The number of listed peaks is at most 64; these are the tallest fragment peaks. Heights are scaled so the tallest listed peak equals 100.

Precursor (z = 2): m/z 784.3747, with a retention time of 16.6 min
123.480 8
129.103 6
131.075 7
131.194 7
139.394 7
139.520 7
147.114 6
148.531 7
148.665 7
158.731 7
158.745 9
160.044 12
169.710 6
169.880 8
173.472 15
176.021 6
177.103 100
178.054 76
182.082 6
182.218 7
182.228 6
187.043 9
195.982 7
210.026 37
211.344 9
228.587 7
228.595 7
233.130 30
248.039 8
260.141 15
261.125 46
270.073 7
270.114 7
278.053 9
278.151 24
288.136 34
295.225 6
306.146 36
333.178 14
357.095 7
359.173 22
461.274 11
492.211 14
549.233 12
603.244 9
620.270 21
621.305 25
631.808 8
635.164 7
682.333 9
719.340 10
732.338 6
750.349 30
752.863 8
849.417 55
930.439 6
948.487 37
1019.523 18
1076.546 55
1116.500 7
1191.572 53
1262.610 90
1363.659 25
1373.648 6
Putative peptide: (cam)-FTADGAVVEC(cam)KGEK
Reliability: 70%
Also possible: something else 30%
Neutral mass: 1566.735 Da
Ions assigned: y1-18 = 129.103; y1 = 147.114; a1 = 177.103; a2 = 278.151; b2-18 = 288.136; b2 = 306.146; y3 = 333.178; b3-18 = 359.173; y4 = 461.274; b4 = 492.211; b5 = 549.233; b6 = 620.270; y5 = 621.305; y12(2+) = 631.808; y13(2+) = 682.333; b7 = 719.340; y6-18 = 732.338; y6 = 750.349; y7 = 849.417; y8 = 948.487; y9 = 1019.523; y10 = 1076.546; y11 = 1191.572; y12 = 1262.610; y13 = 1363.659

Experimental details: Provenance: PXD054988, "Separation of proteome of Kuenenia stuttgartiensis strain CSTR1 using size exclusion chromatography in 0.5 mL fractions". The sample was sourced from Candidatus Kuenenia stuttgartensis. enzyme=trypsin. Instrument: Orbitrap Fusion (fragmentation by HCD).